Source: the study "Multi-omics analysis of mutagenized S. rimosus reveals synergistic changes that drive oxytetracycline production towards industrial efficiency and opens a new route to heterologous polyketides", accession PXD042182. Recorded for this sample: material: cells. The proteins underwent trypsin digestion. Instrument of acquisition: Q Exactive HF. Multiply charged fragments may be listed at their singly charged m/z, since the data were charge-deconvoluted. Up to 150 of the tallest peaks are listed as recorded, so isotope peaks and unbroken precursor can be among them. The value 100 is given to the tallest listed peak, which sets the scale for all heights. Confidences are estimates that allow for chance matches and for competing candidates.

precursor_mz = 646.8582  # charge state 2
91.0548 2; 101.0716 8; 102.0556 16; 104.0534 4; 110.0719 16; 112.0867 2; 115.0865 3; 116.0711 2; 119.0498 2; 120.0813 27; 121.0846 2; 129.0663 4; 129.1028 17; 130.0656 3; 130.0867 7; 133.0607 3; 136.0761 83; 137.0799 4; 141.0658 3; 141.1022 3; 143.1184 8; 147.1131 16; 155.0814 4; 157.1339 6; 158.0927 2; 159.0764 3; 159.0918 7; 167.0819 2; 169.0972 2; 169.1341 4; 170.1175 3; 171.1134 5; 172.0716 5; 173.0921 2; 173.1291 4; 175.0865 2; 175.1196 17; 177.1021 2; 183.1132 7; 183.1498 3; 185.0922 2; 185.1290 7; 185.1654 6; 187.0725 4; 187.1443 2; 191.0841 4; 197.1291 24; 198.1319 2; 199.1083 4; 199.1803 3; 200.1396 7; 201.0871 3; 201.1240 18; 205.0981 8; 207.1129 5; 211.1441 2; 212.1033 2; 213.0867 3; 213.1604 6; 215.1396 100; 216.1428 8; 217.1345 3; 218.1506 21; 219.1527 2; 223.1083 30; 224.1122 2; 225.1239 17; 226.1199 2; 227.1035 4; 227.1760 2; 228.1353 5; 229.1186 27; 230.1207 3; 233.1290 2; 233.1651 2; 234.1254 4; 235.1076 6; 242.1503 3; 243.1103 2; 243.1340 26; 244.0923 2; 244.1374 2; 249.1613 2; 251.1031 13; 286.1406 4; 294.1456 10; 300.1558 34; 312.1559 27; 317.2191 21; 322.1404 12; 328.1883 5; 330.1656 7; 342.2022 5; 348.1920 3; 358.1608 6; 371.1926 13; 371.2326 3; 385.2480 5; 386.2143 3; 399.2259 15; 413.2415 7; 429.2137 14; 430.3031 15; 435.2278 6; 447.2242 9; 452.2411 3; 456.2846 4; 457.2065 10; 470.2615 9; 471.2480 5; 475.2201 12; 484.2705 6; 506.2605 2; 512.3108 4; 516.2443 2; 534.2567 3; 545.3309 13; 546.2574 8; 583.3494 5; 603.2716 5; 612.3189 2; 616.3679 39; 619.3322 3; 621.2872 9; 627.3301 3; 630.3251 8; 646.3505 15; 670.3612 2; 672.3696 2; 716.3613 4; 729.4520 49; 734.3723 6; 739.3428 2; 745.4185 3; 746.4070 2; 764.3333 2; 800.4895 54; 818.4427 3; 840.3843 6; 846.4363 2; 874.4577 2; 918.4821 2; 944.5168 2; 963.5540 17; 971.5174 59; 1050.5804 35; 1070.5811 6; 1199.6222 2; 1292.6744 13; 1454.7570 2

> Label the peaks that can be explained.
147.1131 y1 +K, 218.1506 y2 +A, 317.2191 y3 +V, 430.3031 y4 +I, 545.3309 y5 +D, 616.3679 y6 +A, 729.4520 y7 +L, 800.4895 y8 +A, 963.5540 y9 +Y, 1050.5804 y10 +S, 243.1340 b2 +EL, 330.1656 b3 +S, 129.1028 y1-H2O, 130.0867 y1-NH3, 200.1396 y2-H2O, 201.1240 y2-NH3, 225.1239 b2-H2O, 312.1559 b3-H2O, 475.2201 b4-H2O, 546.2574 b5-H2O, 102.0556 a1, 215.1396 a2, 143.1184 int. VA-CO, 157.1339 int. AL-CO, 159.0764 int. AD-CO, 171.1134 int. VA, 185.1290 int. AL, 185.1654 int. IV-CO, 187.0725 int. AD, 207.1129 int. YA-CO, 213.1604 int. IV, 223.1083 int. SY-CO, 229.1186 int. DI, 235.1076 int. YA, 251.1031 int. SY, 300.1558 int. LAD, 322.1404 int. SYA, 328.1883 int. DIV, 348.1920 int. YAL, 371.1926 int. ALAD, 399.2259 int. ADIV, 413.2415 int. LADI, 435.2278 int. LSYA, 136.0761 Y immonium, 137.0799 Y immonium isotope, 216.1428 a2 isotope, 219.1527 y2 isotope, 224.1122 int. SY-CO isotope, 230.1207 int. DI isotope, 244.1374 b2 isotope

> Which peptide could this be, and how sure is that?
{"ELSYALADIVAK": "99%"}

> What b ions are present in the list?
b2 and b3.

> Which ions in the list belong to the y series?
y1, y2, y3, y4, y5, y6, y7, y8, y9 and y10.